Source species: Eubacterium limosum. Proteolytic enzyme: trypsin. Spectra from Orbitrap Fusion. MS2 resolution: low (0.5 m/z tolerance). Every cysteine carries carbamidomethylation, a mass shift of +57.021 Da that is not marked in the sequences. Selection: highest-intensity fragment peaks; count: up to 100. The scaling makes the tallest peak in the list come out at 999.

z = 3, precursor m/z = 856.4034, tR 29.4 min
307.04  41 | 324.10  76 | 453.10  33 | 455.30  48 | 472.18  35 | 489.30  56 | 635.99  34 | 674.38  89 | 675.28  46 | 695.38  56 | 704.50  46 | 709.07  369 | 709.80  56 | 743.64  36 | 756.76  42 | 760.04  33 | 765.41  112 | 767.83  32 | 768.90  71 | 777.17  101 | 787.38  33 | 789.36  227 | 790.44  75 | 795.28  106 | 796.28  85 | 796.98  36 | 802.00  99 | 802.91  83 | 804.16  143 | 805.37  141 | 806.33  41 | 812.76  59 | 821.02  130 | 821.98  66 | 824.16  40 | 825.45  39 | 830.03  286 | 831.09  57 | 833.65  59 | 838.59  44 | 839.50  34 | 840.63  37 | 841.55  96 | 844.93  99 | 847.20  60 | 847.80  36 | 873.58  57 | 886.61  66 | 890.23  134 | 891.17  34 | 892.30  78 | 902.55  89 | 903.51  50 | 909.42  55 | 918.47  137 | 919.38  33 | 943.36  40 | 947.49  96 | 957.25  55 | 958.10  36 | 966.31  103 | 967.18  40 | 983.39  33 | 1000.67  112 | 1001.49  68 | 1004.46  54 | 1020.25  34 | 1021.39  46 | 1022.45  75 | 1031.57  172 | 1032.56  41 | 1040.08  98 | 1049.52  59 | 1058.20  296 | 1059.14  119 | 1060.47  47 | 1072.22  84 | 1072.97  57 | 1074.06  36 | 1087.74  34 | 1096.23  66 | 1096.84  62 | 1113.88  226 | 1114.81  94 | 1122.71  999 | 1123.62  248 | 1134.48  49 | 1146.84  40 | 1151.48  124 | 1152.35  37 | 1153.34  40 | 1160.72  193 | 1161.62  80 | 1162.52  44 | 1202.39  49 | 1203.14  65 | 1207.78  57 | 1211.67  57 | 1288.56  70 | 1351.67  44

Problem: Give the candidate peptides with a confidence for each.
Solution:
  YCEDNNIEIKQEEIDNALQTK: almost certain, 99%

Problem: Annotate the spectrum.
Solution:
y4: 489.30
y6: 674.38
y7: 789.36
y8: 902.55
y9: 1031.57
y11: 1288.56
y12++: 709.07
y13++: 765.41
y14++: 830.03
y15++: 886.61
y17++: 1000.67
y18++: 1058.20
y19++: 1122.71
b2: 324.10
b3: 453.10
b7: 909.42
b9: 1151.48
b12++: 768.90
b14++: 890.23
b15++: 947.49
b16++: 1004.46
b17++: 1040.08
y14-H2O++: 821.02
b8-NH3: 1021.39
b9-NH3: 1134.48
b19++ or y10: 1160.72
y6 isotope: 675.28
y7 isotope: 790.44
y8 isotope: 903.51
y9 isotope: 1032.56
b9 isotope: 1152.35

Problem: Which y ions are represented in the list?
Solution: y4, y6, y7, y8, y9, y11, y12, y13, y14, y15, y17, y18 and y19.

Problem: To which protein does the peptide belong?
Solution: peptidylprolyl isomerase (B2M23_07485, A0AAC9QTH2), residues 240 to 260.

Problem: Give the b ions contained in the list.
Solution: b2, b3, b7, b9, b12, b14, b15, b16 and b17.

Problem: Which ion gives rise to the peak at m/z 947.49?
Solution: The m/z 947.49 peak is b15++, meaning the first 15 residues (YCEDNNIEIKQEEID), charge 2+.